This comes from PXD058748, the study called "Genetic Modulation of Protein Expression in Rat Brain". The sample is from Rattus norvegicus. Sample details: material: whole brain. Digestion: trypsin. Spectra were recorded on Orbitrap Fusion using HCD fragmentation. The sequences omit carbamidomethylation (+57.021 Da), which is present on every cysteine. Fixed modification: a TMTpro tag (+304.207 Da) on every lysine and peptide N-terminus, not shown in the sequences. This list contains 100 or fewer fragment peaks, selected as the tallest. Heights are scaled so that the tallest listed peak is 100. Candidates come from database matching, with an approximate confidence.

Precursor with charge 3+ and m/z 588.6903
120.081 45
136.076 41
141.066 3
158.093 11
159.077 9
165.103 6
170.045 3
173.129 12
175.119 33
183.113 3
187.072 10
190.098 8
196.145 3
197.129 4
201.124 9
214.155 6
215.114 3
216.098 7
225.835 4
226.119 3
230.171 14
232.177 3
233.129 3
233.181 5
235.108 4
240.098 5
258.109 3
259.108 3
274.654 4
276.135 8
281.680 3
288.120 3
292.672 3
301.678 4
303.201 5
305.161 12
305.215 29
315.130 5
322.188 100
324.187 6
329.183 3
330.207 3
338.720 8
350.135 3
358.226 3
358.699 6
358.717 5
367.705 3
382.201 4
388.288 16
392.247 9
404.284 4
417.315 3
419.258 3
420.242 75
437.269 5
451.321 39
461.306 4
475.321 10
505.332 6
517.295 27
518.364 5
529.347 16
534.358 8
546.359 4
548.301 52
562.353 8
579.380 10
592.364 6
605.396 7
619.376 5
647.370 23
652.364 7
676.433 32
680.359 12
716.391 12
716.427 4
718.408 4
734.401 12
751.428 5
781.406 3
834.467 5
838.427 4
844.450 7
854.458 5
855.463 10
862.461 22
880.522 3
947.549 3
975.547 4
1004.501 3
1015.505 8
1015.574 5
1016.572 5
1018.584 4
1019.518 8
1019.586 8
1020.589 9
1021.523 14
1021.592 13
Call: DQVSQLLPQK
Confidence in the match: 0.99
Alternative assignments: n/a
Mods: only the fixed ones
Molecular formula: C66[13C]14H136N16[15N]4O23
Calculated monoisotopic mass: 1763.0438 Da
Intensity explained: 34%
Cleavages seen: 9 of 9
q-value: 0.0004
Species: Rattus norvegicus
Identified fragments:
y2-NH3++ 281.680
intact tag 305.215
SQL internal 329.183
y3-NH3++ 330.207
y3++ 338.720
a1 392.247
b1 420.242
y1 451.321
b2 548.301
y2-NH3 562.353
y2 579.380
a3 619.376
b3 647.370
y3 676.433
b4-H2O 716.391
b4 734.401
a5 834.467
b5-H2O 844.450
b5 862.461
a6 947.549
b6 975.547